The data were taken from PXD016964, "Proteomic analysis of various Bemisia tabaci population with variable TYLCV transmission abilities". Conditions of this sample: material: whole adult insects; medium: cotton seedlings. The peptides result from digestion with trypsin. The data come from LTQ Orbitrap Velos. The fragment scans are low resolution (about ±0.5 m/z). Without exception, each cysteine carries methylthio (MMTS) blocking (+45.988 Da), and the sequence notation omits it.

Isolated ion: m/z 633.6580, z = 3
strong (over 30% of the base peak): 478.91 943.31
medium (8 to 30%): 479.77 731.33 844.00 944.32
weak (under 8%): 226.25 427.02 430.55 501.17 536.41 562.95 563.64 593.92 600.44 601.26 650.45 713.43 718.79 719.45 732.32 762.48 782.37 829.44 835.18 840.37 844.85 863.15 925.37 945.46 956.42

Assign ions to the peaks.
- y7++, 430.55
- y8++, 478.91
- y9++, 536.41
- y14+++, 562.95
- b5, 600.44
- y11++, 650.45
- y6, 731.33
- y6 M+1, 732.32
- y13++, 762.48
- y14++, 844.00
- b8, 943.31
- b8 M+1, 944.32

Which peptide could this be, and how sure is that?
VLYSHLDDPKGQEIER [99%]